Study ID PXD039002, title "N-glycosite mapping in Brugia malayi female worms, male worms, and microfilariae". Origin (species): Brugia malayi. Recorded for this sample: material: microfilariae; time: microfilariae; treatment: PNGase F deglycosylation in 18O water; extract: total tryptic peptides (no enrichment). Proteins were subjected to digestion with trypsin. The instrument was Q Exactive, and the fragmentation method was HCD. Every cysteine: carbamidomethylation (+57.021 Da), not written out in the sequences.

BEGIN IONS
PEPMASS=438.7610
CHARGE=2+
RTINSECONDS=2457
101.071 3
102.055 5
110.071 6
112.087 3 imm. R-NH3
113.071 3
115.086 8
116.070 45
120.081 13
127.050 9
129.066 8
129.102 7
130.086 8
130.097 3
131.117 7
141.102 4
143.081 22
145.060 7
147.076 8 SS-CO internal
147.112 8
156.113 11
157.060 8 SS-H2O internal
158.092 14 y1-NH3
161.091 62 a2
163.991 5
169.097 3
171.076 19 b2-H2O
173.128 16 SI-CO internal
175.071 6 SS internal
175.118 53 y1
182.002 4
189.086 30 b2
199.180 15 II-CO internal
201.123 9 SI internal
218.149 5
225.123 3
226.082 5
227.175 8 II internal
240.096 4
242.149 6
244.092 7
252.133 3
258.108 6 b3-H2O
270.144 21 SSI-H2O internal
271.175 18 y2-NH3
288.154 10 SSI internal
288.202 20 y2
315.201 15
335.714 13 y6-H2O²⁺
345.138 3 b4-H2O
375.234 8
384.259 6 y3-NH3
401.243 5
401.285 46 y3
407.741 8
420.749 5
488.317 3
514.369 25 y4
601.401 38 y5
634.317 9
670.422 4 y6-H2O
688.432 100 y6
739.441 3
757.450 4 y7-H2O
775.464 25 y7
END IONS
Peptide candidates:
- TSSSIILR (confidence 99%)
PTMs: none | Measured neutral mass: 875.507 Da